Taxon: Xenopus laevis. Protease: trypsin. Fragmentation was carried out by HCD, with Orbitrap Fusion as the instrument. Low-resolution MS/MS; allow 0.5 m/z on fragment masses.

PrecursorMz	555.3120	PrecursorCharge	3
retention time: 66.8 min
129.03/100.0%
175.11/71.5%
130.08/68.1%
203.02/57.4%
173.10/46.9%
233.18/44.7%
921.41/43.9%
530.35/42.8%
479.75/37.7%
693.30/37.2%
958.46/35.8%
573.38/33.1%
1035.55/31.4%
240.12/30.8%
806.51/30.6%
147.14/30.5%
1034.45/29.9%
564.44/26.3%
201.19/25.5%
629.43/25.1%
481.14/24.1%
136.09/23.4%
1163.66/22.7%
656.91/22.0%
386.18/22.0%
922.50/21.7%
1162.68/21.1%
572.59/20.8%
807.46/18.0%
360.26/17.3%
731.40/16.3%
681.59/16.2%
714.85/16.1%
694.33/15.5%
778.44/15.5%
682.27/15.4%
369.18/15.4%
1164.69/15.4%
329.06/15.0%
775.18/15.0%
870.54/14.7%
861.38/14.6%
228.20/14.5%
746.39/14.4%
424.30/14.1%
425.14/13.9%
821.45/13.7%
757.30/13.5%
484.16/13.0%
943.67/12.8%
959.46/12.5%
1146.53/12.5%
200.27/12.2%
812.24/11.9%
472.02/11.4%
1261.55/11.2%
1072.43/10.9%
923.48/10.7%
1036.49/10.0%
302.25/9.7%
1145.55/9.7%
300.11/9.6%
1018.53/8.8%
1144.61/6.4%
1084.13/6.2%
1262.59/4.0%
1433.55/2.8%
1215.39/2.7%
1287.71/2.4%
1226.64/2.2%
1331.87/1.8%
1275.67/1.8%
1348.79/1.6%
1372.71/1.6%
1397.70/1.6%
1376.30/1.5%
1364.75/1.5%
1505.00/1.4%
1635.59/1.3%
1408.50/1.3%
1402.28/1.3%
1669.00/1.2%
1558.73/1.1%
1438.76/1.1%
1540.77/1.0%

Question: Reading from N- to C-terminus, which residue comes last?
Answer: Arginine [R].

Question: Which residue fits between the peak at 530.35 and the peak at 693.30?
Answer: The peaks are 162.95 apart, matching tyrosine (Y) with residue mass 163.06.

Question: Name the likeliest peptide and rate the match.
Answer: {"MAVTVQLDLYGIGKR": "very strong, 99%"}

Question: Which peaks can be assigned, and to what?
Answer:
| m/z | ion |
|---|---|
| 175.11 | y1 |
| 203.02 | b2 |
| 921.41 | y8 |
| 530.35 | y5 |
| 693.30 | y6 |
| 806.51 | y7 |
| 1034.45 | y9 |
| 136.09 | immonium Y |
| 922.50 | y8 13C |
| 1162.68 | y10 |
| 807.46 | y7 13C |
| 360.26 | y3 |
| 731.40 | y13++ |
| 694.33 | y6 13C |
| 682.27 | y12++ |
| 484.16 | b5-H2O |
| 1261.55 | y11 |
| 1145.55 | y10-NH3 |
| 1144.61 | y10-H2O |
| 1262.59 | y11 13C |
| 1287.71 | b12-NH3 |

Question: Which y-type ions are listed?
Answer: y1, y3, y5, y6, y7, y8, y9, y10, y11, y12 and y13.

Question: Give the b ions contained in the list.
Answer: b2.